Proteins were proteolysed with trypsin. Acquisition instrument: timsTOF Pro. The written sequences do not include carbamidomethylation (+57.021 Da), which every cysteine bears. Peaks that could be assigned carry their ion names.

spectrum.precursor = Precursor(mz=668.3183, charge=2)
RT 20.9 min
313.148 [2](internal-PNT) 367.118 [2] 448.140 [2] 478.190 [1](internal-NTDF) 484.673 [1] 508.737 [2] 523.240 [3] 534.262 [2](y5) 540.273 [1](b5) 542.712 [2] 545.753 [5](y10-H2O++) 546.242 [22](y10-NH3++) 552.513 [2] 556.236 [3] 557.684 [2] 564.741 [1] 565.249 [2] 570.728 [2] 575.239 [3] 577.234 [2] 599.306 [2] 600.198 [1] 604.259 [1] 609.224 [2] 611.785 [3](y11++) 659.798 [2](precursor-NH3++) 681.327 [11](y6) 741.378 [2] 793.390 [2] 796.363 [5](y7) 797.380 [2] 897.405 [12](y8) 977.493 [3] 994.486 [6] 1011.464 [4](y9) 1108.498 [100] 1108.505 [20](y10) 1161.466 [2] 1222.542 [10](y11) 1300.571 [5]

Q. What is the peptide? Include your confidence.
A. LNPNTDFSQGSR (confidence 0.99)

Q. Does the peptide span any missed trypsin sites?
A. No missed cleavages.

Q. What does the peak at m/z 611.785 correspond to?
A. The signal at m/z 611.785 is annotated y11++: the last 11 residues (NPNTDFSQGSR), charge 2+.

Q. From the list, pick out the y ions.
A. y5, y6, y7, y8, y9, y10 and y11.

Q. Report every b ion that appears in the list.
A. b5.